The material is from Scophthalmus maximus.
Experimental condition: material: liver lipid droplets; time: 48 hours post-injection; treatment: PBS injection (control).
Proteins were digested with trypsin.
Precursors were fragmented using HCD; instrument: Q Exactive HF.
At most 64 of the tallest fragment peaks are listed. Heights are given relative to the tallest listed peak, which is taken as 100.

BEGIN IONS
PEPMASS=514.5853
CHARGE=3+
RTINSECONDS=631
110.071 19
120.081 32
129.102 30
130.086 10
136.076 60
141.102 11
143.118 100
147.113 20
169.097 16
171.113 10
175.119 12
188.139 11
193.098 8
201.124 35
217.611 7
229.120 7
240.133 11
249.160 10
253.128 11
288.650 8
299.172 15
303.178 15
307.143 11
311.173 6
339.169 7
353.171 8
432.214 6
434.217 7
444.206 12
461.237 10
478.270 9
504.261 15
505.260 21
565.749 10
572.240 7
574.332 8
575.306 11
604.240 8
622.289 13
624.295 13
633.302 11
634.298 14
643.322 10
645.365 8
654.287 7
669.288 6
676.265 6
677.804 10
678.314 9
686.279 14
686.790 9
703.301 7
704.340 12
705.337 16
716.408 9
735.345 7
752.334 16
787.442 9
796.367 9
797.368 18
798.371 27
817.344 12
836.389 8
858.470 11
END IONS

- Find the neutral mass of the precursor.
  1540.734 Da [(m/z − 1.00728) × 3].

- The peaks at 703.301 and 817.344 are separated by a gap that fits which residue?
  It works out to 114.043, which fits asparagine (N) (residue mass 114.043).

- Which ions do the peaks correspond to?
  [(147.113, "y(1)"), (307.143, "y(2)"), (444.206, "y(3)"), (703.301, "y(5)"), (817.344, "y(6)"), (565.749, "y(9)++"), (622.289, "y(10)++"), (171.113, "b(1)"), (299.172, "b(2)"), (129.102, "y(1)-H2O"), (130.086, "y(1)-NH3"), (686.279, "y(5)-NH3"), (677.804, "y(11)-NH3++"), (143.118, "a(1)"), (110.071, "imm(H)")]

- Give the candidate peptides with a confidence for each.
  {"[Carbamidomethyl]-LQINAQNC[Carbamidomethyl]VHC[Carbamidomethyl]K": "probable, 90%"}

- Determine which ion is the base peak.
  The peak at m/z 143.118 comes from a(1), that is, the first residue (L), charge 1+, minus CO.

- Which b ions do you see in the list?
  b1 and b2.

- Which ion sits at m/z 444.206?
  For m/z 444.206, the assignment is y(3): the last 3 residues (HCK), charge 1+.

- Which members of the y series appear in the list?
  y1, y2, y3, y5, y6, y9 and y10.